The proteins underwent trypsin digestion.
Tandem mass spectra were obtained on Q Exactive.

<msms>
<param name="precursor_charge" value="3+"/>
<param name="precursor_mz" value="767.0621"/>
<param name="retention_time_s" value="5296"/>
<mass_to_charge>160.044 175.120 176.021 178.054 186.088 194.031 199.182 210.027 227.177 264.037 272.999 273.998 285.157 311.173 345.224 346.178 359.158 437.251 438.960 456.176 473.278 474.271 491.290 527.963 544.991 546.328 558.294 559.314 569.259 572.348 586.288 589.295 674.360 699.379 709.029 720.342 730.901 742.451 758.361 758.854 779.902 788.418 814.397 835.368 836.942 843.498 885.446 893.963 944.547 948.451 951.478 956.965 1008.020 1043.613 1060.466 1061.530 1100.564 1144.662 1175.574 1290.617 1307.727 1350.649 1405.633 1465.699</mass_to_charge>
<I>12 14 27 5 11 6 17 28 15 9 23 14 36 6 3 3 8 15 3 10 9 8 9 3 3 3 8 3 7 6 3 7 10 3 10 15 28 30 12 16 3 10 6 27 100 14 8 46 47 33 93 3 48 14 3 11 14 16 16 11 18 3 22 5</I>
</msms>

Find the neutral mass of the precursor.
Neutral mass = 3 × (m/z − 1.00728) = 2298.164 Da.

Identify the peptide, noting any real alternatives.
* VGQIDNPDITEVNRPVDVYR (confidence 0.99)

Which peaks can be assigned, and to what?
175.120 is y1; 437.251 is y3; 559.314 is y9++; 674.360 is y11++; 730.901 is y12++; 788.418 is y13++; 836.942 is y14++; 893.963 is y15++; 951.478 is y16++; 1008.020 is y17++; 1100.564 is y19++; 285.157 is b3; 779.902 is y13-NH3++; 885.446 is y15-NH3++; 186.088 is internal-GQ
Another precursor seems to contribute: KDDNLLDMDEVAR (2+), giving 345.224 is y3; 359.158 is b3; 474.271 is y4; 586.288 is b5; 589.295 is y5; 720.342 is y6; 814.397 is b7; 835.368 is y7; 948.451 is y8; 1060.466 is b9; 1061.530 is y9; 1175.574 is y10; 1405.633 is y12